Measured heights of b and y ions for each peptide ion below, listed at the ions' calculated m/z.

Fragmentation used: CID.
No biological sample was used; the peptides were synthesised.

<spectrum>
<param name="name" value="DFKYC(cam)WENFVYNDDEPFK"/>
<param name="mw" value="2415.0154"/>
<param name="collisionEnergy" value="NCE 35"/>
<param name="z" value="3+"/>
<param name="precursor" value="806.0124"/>
<data>
<Peak mass="294.1812" abundance="1" annotation="y2"/>
<Peak mass="391.1976" abundance="17" annotation="b3"/>
<Peak mass="514.2220" abundance="10" annotation="y8(2+)"/>
<Peak mass="515.2104" abundance="7" annotation="b7(2+)"/>
<Peak mass="520.2766" abundance="4" annotation="y4"/>
<Peak mass="554.2609" abundance="3" annotation="b4"/>
<Peak mass="563.7562" abundance="12" annotation="y9(2+)"/>
<Peak mass="572.2318" abundance="3" annotation="b8(2+)"/>
<Peak mass="635.3035" abundance="7" annotation="y5"/>
<Peak mass="637.2904" abundance="15" annotation="y10(2+)"/>
<Peak mass="645.7661" abundance="38" annotation="b9(2+)"/>
<Peak mass="694.3119" abundance="8" annotation="y11(2+)"/>
<Peak mass="695.3002" abundance="29" annotation="b10(2+)"/>
<Peak mass="714.2916" abundance="8" annotation="b5"/>
<Peak mass="750.3304" abundance="14" annotation="y6"/>
<Peak mass="758.8332" abundance="5" annotation="y12(2+)"/>
<Peak mass="776.8319" abundance="15" annotation="b11(2+)"/>
<Peak mass="833.8534" abundance="3" annotation="b12(2+)"/>
<Peak mass="851.8728" abundance="10" annotation="y13(2+)"/>
<Peak mass="864.3734" abundance="42" annotation="y7"/>
<Peak mass="891.3669" abundance="5" annotation="b13(2+)"/>
<Peak mass="900.3709" abundance="8" annotation="b6"/>
<Peak mass="931.8881" abundance="4" annotation="y14(2+)"/>
<Peak mass="948.8803" abundance="5" annotation="b14(2+)"/>
<Peak mass="1013.4016" abundance="25" annotation="b15(2+)"/>
<Peak mass="1027.4368" abundance="100" annotation="y8"/>
<Peak mass="1029.4135" abundance="25" annotation="b7"/>
<Peak mass="1077.4673" abundance="4" annotation="y16(2+)"/>
<Peak mass="1126.5051" abundance="27" annotation="y9"/>
<Peak mass="1135.4622" abundance="10" annotation="b17(2+)"/>
<Peak mass="1143.4564" abundance="6" annotation="b8"/>
<Peak mass="1273.5735" abundance="3" annotation="y10"/>
<Peak mass="1290.5248" abundance="11" annotation="b9"/>
<Peak mass="1387.6165" abundance="3" annotation="y11"/>
<Peak mass="1389.5933" abundance="9" annotation="b10"/>
</data>
</spectrum>

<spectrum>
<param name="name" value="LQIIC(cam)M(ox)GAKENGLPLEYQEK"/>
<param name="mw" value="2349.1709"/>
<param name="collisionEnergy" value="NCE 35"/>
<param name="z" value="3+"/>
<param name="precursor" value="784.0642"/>
<data>
<Peak mass="242.1499" abundance="5" annotation="b2"/>
<Peak mass="355.2340" abundance="6" annotation="b3"/>
<Peak mass="404.2140" abundance="2" annotation="y3"/>
<Peak mass="453.7320" abundance="27" annotation="y7(2+)"/>
<Peak mass="468.3181" abundance="6" annotation="b4"/>
<Peak mass="510.2740" abundance="5" annotation="y8(2+)"/>
<Peak mass="567.2773" abundance="4" annotation="y4"/>
<Peak mass="580.7938" abundance="4" annotation="b10(2+)"/>
<Peak mass="628.3487" abundance="2" annotation="b5"/>
<Peak mass="637.8152" abundance="5" annotation="b11(2+)"/>
<Peak mass="666.3259" abundance="15" annotation="b12(2+)"/>
<Peak mass="696.3199" abundance="5" annotation="y5"/>
<Peak mass="722.8680" abundance="44" annotation="b13(2+)"/>
<Peak mass="724.3750" abundance="10" annotation="y12(2+)"/>
<Peak mass="759.8936" abundance="2" annotation="y13(2+)"/>
<Peak mass="771.3943" abundance="2" annotation="b14(2+)"/>
<Peak mass="775.3841" abundance="16" annotation="b6"/>
<Peak mass="809.4039" abundance="3" annotation="y6"/>
<Peak mass="827.9364" abundance="2" annotation="b15(2+)"/>
<Peak mass="832.4056" abundance="1" annotation="b7"/>
<Peak mass="861.9220" abundance="2" annotation="y15(2+)"/>
<Peak mass="892.4577" abundance="4" annotation="b16(2+)"/>
<Peak mass="903.4427" abundance="7" annotation="b8"/>
<Peak mass="906.4567" abundance="100" annotation="y7"/>
<Peak mass="941.9373" abundance="7" annotation="y16(2+)"/>
<Peak mass="973.9894" abundance="2" annotation="b17(2+)"/>
<Peak mass="998.4794" abundance="12" annotation="y17(2+)"/>
<Peak mass="1019.5408" abundance="3" annotation="y8"/>
<Peak mass="1038.0187" abundance="2" annotation="b18(2+)"/>
<Peak mass="1055.0214" abundance="20" annotation="y18(2+)"/>
<Peak mass="1076.5623" abundance="5" annotation="y9"/>
<Peak mass="1102.5399" abundance="2" annotation="b19(2+)"/>
<Peak mass="1119.0507" abundance="1" annotation="y19(2+)"/>
<Peak mass="1190.6052" abundance="2" annotation="y10"/>
<Peak mass="1444.7286" abundance="7" annotation="b13"/>
</data>
</spectrum>

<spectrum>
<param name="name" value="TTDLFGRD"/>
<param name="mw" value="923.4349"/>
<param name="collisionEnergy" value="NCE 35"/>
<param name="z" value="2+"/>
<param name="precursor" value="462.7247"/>
<data>
<Peak mass="203.1026" abundance="33" annotation="b2"/>
<Peak mass="290.1459" abundance="3" annotation="y2"/>
<Peak mass="318.1296" abundance="21" annotation="b3"/>
<Peak mass="347.1674" abundance="46" annotation="y3"/>
<Peak mass="361.6770" abundance="3" annotation="y6(2+)"/>
<Peak mass="396.2060" abundance="16" annotation="b7(2+)"/>
<Peak mass="412.2009" abundance="4" annotation="y7(2+)"/>
<Peak mass="431.2137" abundance="59" annotation="b4"/>
<Peak mass="494.2358" abundance="69" annotation="y4"/>
<Peak mass="578.2820" abundance="18" annotation="b5"/>
<Peak mass="607.3198" abundance="32" annotation="y5"/>
<Peak mass="722.3468" abundance="100" annotation="y6"/>
<Peak mass="791.4046" abundance="3" annotation="b7"/>
<Peak mass="823.3945" abundance="2" annotation="y7"/>
</data>
</spectrum>

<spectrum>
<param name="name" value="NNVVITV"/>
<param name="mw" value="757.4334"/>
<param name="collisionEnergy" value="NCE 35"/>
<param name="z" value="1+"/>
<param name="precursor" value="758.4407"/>
<data>
<Peak mass="229.0931" abundance="5" annotation="b2"/>
<Peak mass="328.1616" abundance="37" annotation="b3"/>
<Peak mass="427.2299" abundance="58" annotation="b4"/>
<Peak mass="431.2864" abundance="5" annotation="y4"/>
<Peak mass="530.3548" abundance="2" annotation="y5"/>
<Peak mass="540.3140" abundance="100" annotation="b5"/>
<Peak mass="641.3617" abundance="67" annotation="b6"/>
</data>
</spectrum>

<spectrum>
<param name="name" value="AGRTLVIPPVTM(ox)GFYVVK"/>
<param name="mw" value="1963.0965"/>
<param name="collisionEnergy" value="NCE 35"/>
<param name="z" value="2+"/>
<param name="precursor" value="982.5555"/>
<data>
<Peak mass="345.2496" abundance="2" annotation="y3"/>
<Peak mass="386.2146" abundance="2" annotation="b4"/>
<Peak mass="453.2820" abundance="1" annotation="b9(2+)"/>
<Peak mass="499.2987" abundance="3" annotation="b5"/>
<Peak mass="502.8162" abundance="2" annotation="b10(2+)"/>
<Peak mass="508.3130" abundance="3" annotation="y4"/>
<Peak mass="553.3400" abundance="2" annotation="b11(2+)"/>
<Peak mass="598.3671" abundance="15" annotation="b6"/>
<Peak mass="626.8577" abundance="3" annotation="b12(2+)"/>
<Peak mass="627.3336" abundance="2" annotation="y11(2+)"/>
<Peak mass="655.3813" abundance="4" annotation="y5"/>
<Peak mass="683.8756" abundance="23" annotation="y12(2+)"/>
<Peak mass="711.4512" abundance="100" annotation="b7"/>
<Peak mass="712.4028" abundance="13" annotation="y6"/>
<Peak mass="728.9027" abundance="6" annotation="b14(2+)"/>
<Peak mass="733.4098" abundance="2" annotation="y13(2+)"/>
<Peak mass="789.9518" abundance="6" annotation="y14(2+)"/>
<Peak mass="808.5040" abundance="5" annotation="b8"/>
<Peak mass="810.4343" abundance="18" annotation="b15(2+)"/>
<Peak mass="840.4756" abundance="5" annotation="y15(2+)"/>
<Peak mass="859.4382" abundance="7" annotation="y7"/>
<Peak mass="859.9686" abundance="25" annotation="b16(2+)"/>
<Peak mass="905.5567" abundance="4" annotation="b9"/>
<Peak mass="909.5027" abundance="35" annotation="b17(2+)"/>
<Peak mass="918.5262" abundance="21" annotation="y16(2+)"/>
<Peak mass="947.0370" abundance="16" annotation="y17(2+)"/>
<Peak mass="960.4859" abundance="53" annotation="y8"/>
<Peak mass="1004.6251" abundance="12" annotation="b10"/>
<Peak mass="1059.5543" abundance="2" annotation="y9"/>
<Peak mass="1105.6729" abundance="5" annotation="b11"/>
<Peak mass="1156.6071" abundance="2" annotation="y10"/>
<Peak mass="1252.7083" abundance="4" annotation="b12"/>
<Peak mass="1253.6599" abundance="66" annotation="y11"/>
<Peak mass="1309.7296" abundance="3" annotation="b13"/>
<Peak mass="1366.7439" abundance="5" annotation="y12"/>
<Peak mass="1456.7981" abundance="5" annotation="b14"/>
<Peak mass="1465.8124" abundance="2" annotation="y13"/>
<Peak mass="1619.8615" abundance="4" annotation="b15"/>
<Peak mass="1679.9441" abundance="2" annotation="y15"/>
<Peak mass="1718.9298" abundance="9" annotation="b16"/>
<Peak mass="1817.9983" abundance="3" annotation="b17"/>
<Peak mass="1836.0452" abundance="2" annotation="y16"/>
</data>
</spectrum>

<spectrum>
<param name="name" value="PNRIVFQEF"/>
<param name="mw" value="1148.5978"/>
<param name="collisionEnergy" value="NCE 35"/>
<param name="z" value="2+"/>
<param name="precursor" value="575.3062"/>
<data>
<Peak mass="166.0863" abundance="7" annotation="y1"/>
<Peak mass="212.1030" abundance="3" annotation="b2"/>
<Peak mass="241.1477" abundance="1" annotation="b4(2+)"/>
<Peak mass="295.1288" abundance="8" annotation="y2"/>
<Peak mass="364.2161" abundance="3" annotation="b6(2+)"/>
<Peak mass="368.2041" abundance="12" annotation="b3"/>
<Peak mass="423.1874" abundance="8" annotation="y3"/>
<Peak mass="428.2454" abundance="22" annotation="b7(2+)"/>
<Peak mass="469.7584" abundance="5" annotation="y7(2+)"/>
<Peak mass="481.2881" abundance="18" annotation="b4"/>
<Peak mass="492.7667" abundance="100" annotation="b8(2+)"/>
<Peak mass="526.7798" abundance="2" annotation="y8(2+)"/>
<Peak mass="580.3566" abundance="18" annotation="b5"/>
<Peak mass="669.3243" abundance="4" annotation="y5"/>
<Peak mass="727.4250" abundance="33" annotation="b6"/>
<Peak mass="782.4083" abundance="4" annotation="y6"/>
<Peak mass="855.4835" abundance="49" annotation="b7"/>
<Peak mass="938.5094" abundance="2" annotation="y7"/>
<Peak mass="984.5261" abundance="20" annotation="b8"/>
<Peak mass="1052.5524" abundance="1" annotation="y8"/>
</data>
</spectrum>

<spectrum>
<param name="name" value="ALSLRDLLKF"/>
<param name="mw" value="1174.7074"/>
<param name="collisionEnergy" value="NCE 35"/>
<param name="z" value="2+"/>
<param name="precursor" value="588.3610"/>
<data>
<Peak mass="294.1812" abundance="9" annotation="y2"/>
<Peak mass="407.2653" abundance="2" annotation="y3"/>
<Peak mass="441.7740" abundance="1" annotation="b8(2+)"/>
<Peak mass="452.7844" abundance="3" annotation="y7(2+)"/>
<Peak mass="496.3004" abundance="9" annotation="y8(2+)"/>
<Peak mass="505.8215" abundance="3" annotation="b9(2+)"/>
<Peak mass="520.3494" abundance="7" annotation="y4"/>
<Peak mass="541.3456" abundance="3" annotation="b5"/>
<Peak mass="552.8424" abundance="4" annotation="y9(2+)"/>
<Peak mass="635.3763" abundance="1" annotation="y5"/>
<Peak mass="656.3726" abundance="14" annotation="b6"/>
<Peak mass="769.4567" abundance="16" annotation="b7"/>
<Peak mass="791.4774" abundance="2" annotation="y6"/>
<Peak mass="882.5407" abundance="100" annotation="b8"/>
<Peak mass="991.5935" abundance="6" annotation="y8"/>
<Peak mass="1010.6357" abundance="5" annotation="b9"/>
</data>
</spectrum>

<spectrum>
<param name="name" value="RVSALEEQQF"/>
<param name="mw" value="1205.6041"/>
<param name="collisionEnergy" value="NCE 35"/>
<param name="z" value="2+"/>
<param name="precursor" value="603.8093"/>
<data>
<Peak mass="256.1768" abundance="4" annotation="b2"/>
<Peak mass="294.1448" abundance="11" annotation="y2"/>
<Peak mass="328.6899" abundance="1" annotation="b6(2+)"/>
<Peak mass="343.2088" abundance="5" annotation="b3"/>
<Peak mass="393.2112" abundance="10" annotation="b7(2+)"/>
<Peak mass="414.2459" abundance="8" annotation="b4"/>
<Peak mass="422.2034" abundance="5" annotation="y3"/>
<Peak mass="457.2405" abundance="18" annotation="b8(2+)"/>
<Peak mass="521.2698" abundance="100" annotation="b9(2+)"/>
<Peak mass="527.3300" abundance="36" annotation="b5"/>
<Peak mass="551.2460" abundance="13" annotation="y4"/>
<Peak mass="656.3726" abundance="43" annotation="b6"/>
<Peak mass="680.2886" abundance="13" annotation="y5"/>
<Peak mass="785.4152" abundance="30" annotation="b7"/>
<Peak mass="793.3727" abundance="5" annotation="y6"/>
<Peak mass="864.4098" abundance="3" annotation="y7"/>
<Peak mass="913.4738" abundance="37" annotation="b8"/>
<Peak mass="951.4418" abundance="4" annotation="y8"/>
<Peak mass="1041.5323" abundance="10" annotation="b9"/>
</data>
</spectrum>

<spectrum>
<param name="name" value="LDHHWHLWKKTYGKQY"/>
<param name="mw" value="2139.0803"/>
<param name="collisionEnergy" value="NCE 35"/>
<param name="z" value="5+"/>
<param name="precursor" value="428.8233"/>
<data>
<Peak mass="182.0812" abundance="3" annotation="y1"/>
<Peak mass="229.1183" abundance="4" annotation="b2"/>
<Peak mass="252.1217" abundance="1" annotation="b4(2+)"/>
<Peak mass="366.1772" abundance="2" annotation="b3"/>
<Peak mass="375.8508" abundance="1" annotation="b8(3+)"/>
<Peak mass="380.1872" abundance="1" annotation="y6(2+)"/>
<Peak mass="401.2170" abundance="3" annotation="y9(3+)"/>
<Peak mass="413.6908" abundance="11" annotation="b6(2+)"/>
<Peak mass="418.5491" abundance="2" annotation="b9(3+)"/>
<Peak mass="438.9117" abundance="9" annotation="y10(3+)"/>
<Peak mass="461.2474" abundance="7" annotation="b10(3+)"/>
<Peak mass="470.2328" abundance="1" annotation="b7(2+)"/>
<Peak mass="484.5980" abundance="2" annotation="y11(3+)"/>
<Peak mass="495.2562" abundance="18" annotation="y4"/>
<Peak mass="503.2361" abundance="49" annotation="b4"/>
<Peak mass="508.2822" abundance="100" annotation="y8(2+)"/>
<Peak mass="546.6245" abundance="9" annotation="y12(3+)"/>
<Peak mass="568.2916" abundance="1" annotation="b13(3+)"/>
<Peak mass="592.3107" abundance="7" annotation="y13(3+)"/>
<Peak mass="601.3218" abundance="5" annotation="y9(2+)"/>
<Peak mass="610.9899" abundance="6" annotation="b14(3+)"/>
<Peak mass="657.8639" abundance="1" annotation="y10(2+)"/>
<Peak mass="658.3195" abundance="3" annotation="y5"/>
</data>
</spectrum>

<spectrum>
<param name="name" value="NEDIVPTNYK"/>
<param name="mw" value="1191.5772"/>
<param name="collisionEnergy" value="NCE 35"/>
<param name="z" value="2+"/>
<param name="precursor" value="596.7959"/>
<data>
<Peak mass="244.0928" abundance="13" annotation="b2"/>
<Peak mass="310.1761" abundance="1" annotation="y2"/>
<Peak mass="359.1198" abundance="17" annotation="b3"/>
<Peak mass="472.2038" abundance="33" annotation="b4"/>
<Peak mass="525.2667" abundance="2" annotation="y4"/>
<Peak mass="539.7744" abundance="1" annotation="y9(2+)"/>
<Peak mass="571.2722" abundance="54" annotation="b5"/>
<Peak mass="622.3195" abundance="100" annotation="y5"/>
<Peak mass="721.3879" abundance="58" annotation="y6"/>
<Peak mass="834.4720" abundance="13" annotation="y7"/>
<Peak mass="883.4156" abundance="1" annotation="b8"/>
<Peak mass="949.4989" abundance="34" annotation="y8"/>
<Peak mass="1046.4789" abundance="2" annotation="b9"/>
</data>
</spectrum>

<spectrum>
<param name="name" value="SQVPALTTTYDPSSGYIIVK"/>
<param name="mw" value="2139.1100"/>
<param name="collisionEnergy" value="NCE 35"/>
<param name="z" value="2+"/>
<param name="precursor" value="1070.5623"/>
<data>
<Peak mass="472.3493" abundance="3" annotation="y4"/>
<Peak mass="596.3402" abundance="1" annotation="b6"/>
<Peak mass="692.4341" abundance="3" annotation="y6"/>
<Peak mass="697.3879" abundance="3" annotation="b7"/>
<Peak mass="779.4662" abundance="4" annotation="y7"/>
<Peak mass="798.4356" abundance="2" annotation="b8"/>
<Peak mass="864.9564" abundance="3" annotation="y16(2+)"/>
<Peak mass="866.4982" abundance="3" annotation="y8"/>
<Peak mass="899.4833" abundance="3" annotation="b9"/>
<Peak mass="913.4827" abundance="100" annotation="y17(2+)"/>
<Peak mass="963.0170" abundance="11" annotation="y18(2+)"/>
<Peak mass="963.5510" abundance="70" annotation="y9"/>
<Peak mass="1027.0463" abundance="4" annotation="y19(2+)"/>
<Peak mass="1078.5779" abundance="13" annotation="y10"/>
<Peak mass="1177.5735" abundance="5" annotation="b11"/>
<Peak mass="1241.6412" abundance="24" annotation="y11"/>
<Peak mass="1342.6890" abundance="14" annotation="y12"/>
<Peak mass="1443.7366" abundance="19" annotation="y13"/>
<Peak mass="1544.7843" abundance="25" annotation="y14"/>
<Peak mass="1657.8683" abundance="5" annotation="y15"/>
<Peak mass="1825.9583" abundance="7" annotation="y17"/>
<Peak mass="1894.9432" abundance="1" annotation="b18"/>
</data>
</spectrum>

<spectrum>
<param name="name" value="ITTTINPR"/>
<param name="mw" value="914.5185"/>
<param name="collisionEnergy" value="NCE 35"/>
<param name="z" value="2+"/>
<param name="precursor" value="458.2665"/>
<data>
<Peak mass="215.1390" abundance="39" annotation="b2"/>
<Peak mass="272.1717" abundance="13" annotation="y2"/>
<Peak mass="351.2007" abundance="13" annotation="y6(2+)"/>
<Peak mass="386.2146" abundance="30" annotation="y3"/>
<Peak mass="401.7245" abundance="4" annotation="y7(2+)"/>
<Peak mass="417.2344" abundance="9" annotation="b4"/>
<Peak mass="499.2987" abundance="22" annotation="y4"/>
<Peak mass="530.3184" abundance="13" annotation="b5"/>
<Peak mass="600.3464" abundance="22" annotation="y5"/>
<Peak mass="644.3614" abundance="4" annotation="b6"/>
<Peak mass="701.3940" abundance="100" annotation="y6"/>
<Peak mass="802.4418" abundance="9" annotation="y7"/>
</data>
</spectrum>